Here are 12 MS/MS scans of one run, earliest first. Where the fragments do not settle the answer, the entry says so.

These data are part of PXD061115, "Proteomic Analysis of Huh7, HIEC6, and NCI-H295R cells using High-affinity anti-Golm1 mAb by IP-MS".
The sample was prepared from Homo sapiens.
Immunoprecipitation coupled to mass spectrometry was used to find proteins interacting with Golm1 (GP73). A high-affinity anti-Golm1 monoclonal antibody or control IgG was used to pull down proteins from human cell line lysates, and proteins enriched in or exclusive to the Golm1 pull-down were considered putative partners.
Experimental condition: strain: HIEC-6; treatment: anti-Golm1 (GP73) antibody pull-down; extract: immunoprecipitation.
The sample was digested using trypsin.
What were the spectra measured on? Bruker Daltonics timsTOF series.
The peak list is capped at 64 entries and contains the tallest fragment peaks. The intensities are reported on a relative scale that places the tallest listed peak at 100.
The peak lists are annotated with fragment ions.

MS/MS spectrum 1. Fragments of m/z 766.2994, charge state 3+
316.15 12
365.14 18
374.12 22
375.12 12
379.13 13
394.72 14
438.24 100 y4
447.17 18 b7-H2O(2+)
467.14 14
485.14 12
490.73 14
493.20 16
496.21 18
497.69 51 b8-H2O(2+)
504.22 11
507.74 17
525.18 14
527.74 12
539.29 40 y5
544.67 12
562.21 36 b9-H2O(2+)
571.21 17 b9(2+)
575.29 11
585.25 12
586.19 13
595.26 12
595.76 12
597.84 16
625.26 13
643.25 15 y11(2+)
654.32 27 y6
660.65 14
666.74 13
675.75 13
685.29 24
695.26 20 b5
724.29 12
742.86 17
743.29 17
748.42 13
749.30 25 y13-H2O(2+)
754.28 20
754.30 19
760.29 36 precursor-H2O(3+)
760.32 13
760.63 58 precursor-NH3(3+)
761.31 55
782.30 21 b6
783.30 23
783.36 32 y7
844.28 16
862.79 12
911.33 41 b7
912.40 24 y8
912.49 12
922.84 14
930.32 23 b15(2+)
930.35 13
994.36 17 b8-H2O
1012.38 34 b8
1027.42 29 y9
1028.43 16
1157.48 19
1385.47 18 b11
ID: [+42.0106]-HQEEESETEEDEEDTPGHK
Est. probability: 0.65
Measured neutral mass: 2295.876 Da

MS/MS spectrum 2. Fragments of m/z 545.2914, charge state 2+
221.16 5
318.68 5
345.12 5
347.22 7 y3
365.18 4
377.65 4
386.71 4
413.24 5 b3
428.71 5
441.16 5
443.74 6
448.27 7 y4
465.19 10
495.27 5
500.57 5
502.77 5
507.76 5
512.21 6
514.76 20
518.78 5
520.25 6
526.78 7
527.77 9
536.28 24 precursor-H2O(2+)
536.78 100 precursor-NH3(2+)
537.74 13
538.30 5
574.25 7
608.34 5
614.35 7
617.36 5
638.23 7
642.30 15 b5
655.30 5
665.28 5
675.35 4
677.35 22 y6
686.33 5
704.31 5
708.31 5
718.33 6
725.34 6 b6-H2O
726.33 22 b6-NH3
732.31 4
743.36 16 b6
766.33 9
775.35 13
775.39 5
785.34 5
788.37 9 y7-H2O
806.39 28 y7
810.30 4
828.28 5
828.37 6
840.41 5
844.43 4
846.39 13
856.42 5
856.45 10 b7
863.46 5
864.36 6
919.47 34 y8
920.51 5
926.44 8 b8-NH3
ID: [+42.0106]-KLENDTISK
Est. probability: 0.85
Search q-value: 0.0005 | Measured neutral mass: 1088.568 Da | Order taken from the database: N4-D5, S8-K9

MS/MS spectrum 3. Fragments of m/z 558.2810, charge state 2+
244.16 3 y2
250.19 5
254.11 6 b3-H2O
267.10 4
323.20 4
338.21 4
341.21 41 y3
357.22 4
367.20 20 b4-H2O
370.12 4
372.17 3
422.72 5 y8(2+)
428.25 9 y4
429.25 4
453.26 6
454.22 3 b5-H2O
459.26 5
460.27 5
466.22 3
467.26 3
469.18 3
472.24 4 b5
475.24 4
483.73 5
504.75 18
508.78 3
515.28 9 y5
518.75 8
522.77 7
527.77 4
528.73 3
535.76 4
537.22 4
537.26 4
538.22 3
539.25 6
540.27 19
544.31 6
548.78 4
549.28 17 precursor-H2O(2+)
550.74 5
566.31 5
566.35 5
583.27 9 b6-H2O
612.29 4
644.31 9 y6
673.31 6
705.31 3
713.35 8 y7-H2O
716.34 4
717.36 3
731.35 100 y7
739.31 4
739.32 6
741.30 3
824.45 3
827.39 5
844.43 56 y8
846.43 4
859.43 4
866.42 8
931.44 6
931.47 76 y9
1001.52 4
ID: [+26.0157]-ASSLSESSPPK
Est. probability: 0.75
Measured neutral mass: 1114.547 Da

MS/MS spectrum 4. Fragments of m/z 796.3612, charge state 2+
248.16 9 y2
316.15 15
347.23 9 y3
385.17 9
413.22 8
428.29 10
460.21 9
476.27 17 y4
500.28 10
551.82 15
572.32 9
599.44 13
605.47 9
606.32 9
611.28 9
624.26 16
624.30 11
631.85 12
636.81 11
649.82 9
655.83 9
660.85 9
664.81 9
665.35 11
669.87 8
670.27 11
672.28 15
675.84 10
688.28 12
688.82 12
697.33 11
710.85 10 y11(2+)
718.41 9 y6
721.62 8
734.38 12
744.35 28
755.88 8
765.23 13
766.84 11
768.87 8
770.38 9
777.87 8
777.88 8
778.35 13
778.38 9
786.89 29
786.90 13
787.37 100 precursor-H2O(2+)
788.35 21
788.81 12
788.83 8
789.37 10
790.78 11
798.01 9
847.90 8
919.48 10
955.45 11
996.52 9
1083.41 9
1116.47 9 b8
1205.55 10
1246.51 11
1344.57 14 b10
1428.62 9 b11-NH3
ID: [+42.0106]-EQC[+57.0215]EERIEEVTK
Est. probability: 0.40
Measured neutral mass: 1590.708 Da

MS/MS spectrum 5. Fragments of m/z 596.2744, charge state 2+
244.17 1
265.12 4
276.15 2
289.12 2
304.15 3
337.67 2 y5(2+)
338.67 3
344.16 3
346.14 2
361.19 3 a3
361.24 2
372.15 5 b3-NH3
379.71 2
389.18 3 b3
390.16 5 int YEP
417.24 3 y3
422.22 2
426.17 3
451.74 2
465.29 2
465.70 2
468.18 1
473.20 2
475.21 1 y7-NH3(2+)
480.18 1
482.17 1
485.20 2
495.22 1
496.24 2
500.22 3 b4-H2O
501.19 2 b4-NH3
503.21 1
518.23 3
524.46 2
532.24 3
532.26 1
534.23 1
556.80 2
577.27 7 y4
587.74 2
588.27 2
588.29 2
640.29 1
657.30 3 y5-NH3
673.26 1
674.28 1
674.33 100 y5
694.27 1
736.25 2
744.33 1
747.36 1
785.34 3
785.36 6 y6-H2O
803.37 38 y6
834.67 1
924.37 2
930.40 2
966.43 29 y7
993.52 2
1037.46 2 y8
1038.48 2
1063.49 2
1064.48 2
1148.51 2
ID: [+26.0157]-QAYEPC[+57.0215]LER
Est. probability: 0.50
Measured neutral mass: 1190.534 Da

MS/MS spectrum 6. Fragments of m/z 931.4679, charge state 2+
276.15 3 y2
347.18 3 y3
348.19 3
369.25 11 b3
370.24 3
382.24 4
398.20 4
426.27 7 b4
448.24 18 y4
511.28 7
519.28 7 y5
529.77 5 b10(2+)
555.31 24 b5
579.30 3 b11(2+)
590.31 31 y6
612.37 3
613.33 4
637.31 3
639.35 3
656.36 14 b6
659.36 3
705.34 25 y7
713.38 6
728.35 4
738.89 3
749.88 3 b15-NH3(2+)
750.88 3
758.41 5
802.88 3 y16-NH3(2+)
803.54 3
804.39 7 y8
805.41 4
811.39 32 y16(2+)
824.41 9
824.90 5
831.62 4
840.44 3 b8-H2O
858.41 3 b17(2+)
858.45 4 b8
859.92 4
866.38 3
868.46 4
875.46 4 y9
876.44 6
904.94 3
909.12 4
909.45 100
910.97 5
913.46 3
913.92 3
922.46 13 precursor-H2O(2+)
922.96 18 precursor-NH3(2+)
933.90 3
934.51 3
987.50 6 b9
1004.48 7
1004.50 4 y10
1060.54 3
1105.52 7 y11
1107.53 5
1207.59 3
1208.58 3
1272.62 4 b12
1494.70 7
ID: [+26.0157]-TLKGETTTEAVDAATAEK
Est. probability: 0.85
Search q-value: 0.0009 | Measured neutral mass: 1860.921 Da | Order taken from the database: T1-L2

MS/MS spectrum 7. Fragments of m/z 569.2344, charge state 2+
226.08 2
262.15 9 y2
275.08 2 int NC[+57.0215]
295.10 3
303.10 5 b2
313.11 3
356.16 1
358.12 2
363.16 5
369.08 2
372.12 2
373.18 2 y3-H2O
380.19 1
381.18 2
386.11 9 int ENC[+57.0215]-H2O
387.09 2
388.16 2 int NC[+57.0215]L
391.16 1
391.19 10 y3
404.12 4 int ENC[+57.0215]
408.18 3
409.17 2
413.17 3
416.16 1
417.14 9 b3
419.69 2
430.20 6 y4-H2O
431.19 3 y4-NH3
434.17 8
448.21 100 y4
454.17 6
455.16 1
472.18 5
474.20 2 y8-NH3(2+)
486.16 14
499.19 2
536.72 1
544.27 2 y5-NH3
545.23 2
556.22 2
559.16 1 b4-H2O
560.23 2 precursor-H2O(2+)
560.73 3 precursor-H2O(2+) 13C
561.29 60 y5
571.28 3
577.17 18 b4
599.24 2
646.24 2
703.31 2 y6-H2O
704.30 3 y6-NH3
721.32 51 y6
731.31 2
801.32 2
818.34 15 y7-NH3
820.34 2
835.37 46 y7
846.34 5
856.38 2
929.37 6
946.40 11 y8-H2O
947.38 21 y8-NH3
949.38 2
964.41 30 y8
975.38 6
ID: [+26.0157]-M[+15.9949]ENC[+57.0215]LGESR
Est. probability: 0.90
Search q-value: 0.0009 | Measured neutral mass: 1136.454 Da | Order taken from the database: S8-R9

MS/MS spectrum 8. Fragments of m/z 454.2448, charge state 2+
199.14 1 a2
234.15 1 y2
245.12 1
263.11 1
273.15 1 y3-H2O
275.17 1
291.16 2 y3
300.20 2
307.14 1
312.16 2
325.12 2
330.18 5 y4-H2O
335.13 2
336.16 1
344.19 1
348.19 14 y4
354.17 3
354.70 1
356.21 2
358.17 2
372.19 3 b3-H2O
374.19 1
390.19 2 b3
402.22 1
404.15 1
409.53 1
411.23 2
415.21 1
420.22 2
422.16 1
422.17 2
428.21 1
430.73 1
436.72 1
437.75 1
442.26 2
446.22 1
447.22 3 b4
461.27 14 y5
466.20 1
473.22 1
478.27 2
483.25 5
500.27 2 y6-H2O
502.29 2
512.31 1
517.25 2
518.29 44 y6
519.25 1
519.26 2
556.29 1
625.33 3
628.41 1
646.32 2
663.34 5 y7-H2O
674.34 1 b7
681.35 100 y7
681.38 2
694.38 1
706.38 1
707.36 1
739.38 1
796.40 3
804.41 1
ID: [+26.0157]-SLYGLGGSK
Est. probability: 0.85
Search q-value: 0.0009 | Measured neutral mass: 906.475 Da | Order taken from the database: S1-L2, S8-K9

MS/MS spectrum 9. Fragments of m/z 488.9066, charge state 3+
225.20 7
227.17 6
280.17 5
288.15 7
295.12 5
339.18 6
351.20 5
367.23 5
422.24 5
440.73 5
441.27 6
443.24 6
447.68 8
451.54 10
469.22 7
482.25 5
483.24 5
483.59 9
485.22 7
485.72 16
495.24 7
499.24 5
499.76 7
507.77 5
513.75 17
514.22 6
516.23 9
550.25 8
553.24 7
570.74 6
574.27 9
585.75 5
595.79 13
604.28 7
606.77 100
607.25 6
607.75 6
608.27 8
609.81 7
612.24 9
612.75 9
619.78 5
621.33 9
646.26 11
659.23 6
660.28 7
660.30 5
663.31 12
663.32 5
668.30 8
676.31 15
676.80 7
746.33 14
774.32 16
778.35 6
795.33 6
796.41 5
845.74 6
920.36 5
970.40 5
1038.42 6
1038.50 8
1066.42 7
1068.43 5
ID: none found
Measured neutral mass: 1463.698 Da

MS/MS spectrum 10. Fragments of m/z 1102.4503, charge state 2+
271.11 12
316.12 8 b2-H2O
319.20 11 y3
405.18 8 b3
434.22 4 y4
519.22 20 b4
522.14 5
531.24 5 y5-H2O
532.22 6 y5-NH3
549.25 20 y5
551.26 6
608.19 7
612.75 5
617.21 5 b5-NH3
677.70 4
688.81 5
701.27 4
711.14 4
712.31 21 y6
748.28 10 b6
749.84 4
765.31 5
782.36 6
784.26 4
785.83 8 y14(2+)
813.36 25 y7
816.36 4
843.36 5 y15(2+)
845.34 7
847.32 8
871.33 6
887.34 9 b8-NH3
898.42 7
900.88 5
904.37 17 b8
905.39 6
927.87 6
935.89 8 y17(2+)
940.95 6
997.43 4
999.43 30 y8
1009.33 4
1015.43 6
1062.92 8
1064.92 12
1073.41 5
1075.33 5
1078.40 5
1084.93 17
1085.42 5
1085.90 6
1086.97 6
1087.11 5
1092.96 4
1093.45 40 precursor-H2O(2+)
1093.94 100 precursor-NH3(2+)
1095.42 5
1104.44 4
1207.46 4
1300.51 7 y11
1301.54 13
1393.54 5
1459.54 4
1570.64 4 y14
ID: [+42.0106]-QYANDNGVDGEWTYDDATK
Est. probability: 0.90
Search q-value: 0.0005 | Measured neutral mass: 2202.886 Da | Order taken from the database: Q1-Y2, G7-V8, D9-E11, A17-K19

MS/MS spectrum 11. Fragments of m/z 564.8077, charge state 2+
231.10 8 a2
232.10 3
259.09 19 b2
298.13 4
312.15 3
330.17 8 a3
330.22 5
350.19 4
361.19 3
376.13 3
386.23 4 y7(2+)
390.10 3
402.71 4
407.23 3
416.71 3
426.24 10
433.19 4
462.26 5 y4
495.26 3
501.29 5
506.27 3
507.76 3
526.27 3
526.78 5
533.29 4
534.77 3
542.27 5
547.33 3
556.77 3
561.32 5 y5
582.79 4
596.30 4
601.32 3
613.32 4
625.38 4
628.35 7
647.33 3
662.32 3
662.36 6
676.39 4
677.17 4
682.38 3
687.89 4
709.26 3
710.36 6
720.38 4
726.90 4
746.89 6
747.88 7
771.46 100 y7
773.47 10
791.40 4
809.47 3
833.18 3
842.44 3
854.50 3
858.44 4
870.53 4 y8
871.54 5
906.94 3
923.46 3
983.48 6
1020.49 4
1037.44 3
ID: [+42.0106]-SEVPLVDVTK
Est. probability: 0.35
Measured neutral mass: 1127.601 Da

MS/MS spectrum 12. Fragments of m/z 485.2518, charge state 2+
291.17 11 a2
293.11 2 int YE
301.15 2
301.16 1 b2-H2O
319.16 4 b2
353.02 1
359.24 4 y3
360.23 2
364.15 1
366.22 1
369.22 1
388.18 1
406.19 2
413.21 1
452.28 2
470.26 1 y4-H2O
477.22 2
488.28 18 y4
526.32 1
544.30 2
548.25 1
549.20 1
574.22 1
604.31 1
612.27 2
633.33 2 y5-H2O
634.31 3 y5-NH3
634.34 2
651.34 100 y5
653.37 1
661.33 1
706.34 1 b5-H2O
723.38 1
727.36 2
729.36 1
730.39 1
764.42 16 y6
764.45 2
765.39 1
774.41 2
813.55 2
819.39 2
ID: [+42.0106]-YLYEIAR
Est. probability: 0.80
Measured neutral mass: 968.489 Da